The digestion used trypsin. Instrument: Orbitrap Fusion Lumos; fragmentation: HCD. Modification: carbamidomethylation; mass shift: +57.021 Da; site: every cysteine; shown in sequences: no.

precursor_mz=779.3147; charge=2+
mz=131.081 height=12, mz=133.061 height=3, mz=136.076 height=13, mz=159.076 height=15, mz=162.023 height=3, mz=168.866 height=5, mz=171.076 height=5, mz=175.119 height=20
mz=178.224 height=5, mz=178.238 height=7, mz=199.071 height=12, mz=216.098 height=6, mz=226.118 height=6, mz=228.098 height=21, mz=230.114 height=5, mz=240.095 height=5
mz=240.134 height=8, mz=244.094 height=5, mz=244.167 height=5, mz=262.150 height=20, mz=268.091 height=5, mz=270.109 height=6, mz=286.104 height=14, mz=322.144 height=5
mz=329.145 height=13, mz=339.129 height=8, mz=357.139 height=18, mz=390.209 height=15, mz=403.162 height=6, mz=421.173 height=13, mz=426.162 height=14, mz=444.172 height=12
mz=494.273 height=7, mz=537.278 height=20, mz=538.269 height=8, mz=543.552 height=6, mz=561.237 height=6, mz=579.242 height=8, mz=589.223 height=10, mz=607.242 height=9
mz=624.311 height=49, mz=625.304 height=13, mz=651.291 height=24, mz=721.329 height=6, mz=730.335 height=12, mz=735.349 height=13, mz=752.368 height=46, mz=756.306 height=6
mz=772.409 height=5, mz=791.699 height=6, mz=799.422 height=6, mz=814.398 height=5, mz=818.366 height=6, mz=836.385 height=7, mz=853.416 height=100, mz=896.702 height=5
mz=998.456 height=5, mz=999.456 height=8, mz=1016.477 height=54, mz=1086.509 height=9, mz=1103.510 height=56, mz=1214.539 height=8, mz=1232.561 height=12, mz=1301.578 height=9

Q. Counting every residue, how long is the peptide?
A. 13 residues in total.

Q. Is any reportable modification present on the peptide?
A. Yes, namely phosphorylation on S3.

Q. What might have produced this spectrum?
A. SAS[+79.9663]ESYTQSFQSR - 0.99

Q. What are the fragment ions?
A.
131.081 → a(2)+
136.076 → imm Y
159.076 → b(2)+
175.119 → y(1)+
216.098 → internal QS
228.098 → b(3)-H3PO4+
230.114 → internal TQ
262.150 → y(2)+
357.139 → b(4)-H3PO4+
390.209 → y(3)+
444.172 → b(5)-H3PO4+
537.278 → y(4)+
624.311 → y(5)+
651.291 → y(11)-H3PO4++
752.368 → y(6)+
836.385 → y(7)-NH3+
853.416 → y(7)+
999.456 → y(8)-NH3+
1016.477 → y(8)+
1103.510 → y(9)+
1214.539 → y(10)-H2O+
1232.561 → y(10)+
1301.578 → y(11)-H3PO4+